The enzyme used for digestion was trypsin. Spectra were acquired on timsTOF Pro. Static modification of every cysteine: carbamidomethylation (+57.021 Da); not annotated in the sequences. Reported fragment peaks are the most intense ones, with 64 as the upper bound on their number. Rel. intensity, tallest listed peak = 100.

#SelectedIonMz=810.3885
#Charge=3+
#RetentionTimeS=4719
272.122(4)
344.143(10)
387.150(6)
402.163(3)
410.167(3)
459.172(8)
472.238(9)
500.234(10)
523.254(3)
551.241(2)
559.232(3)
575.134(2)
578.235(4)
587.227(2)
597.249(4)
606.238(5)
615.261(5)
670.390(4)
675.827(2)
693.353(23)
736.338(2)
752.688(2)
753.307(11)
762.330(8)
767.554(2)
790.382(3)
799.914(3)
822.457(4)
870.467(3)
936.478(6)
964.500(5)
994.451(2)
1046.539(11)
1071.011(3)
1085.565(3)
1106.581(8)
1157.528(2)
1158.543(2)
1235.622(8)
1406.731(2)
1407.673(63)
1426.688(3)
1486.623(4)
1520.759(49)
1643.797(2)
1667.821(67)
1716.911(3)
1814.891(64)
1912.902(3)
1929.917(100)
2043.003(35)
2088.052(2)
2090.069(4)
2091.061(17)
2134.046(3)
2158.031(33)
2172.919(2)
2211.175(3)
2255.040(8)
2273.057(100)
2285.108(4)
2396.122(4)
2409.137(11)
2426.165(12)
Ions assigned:
693.353	y6
936.478	y8 +DK
1106.581	y10 +GI
1235.622	y11 +E
675.827	y12++ +D
1407.673	y13 +G
1520.759	y14 +I
1667.821	y15 +F
1814.891	y16 +F
1929.917	y17 +D
2043.003	y18 +L
2158.031	y19 +D
2273.057	y20 +D
272.122	b3 +GVD
387.150	b4 +D
500.234	b5 +L
615.261	b6 +D
762.330	b7 +F
1912.902	y17-NH3
1071.011	y19-NH3++
2255.040	y20-H2O
597.249	b6-H2O
472.238	a5
344.143	DDL internal
459.172	DDLD internal
523.254	LDFF internal
Top hit: GVDDLDFFIGDEGIDKPNYATK
How sure: confident
Other possibilities: none in contention
Mods: none
Monoisotopic mass: 2428.1434 Da
Explained intensity: 80%
Bonds covered: 13 of 21
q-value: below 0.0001
Precursor neutral mass: 2428.144 Da
Order taken from the database: G1-V2, G13-I14, D15-K16, P17-K22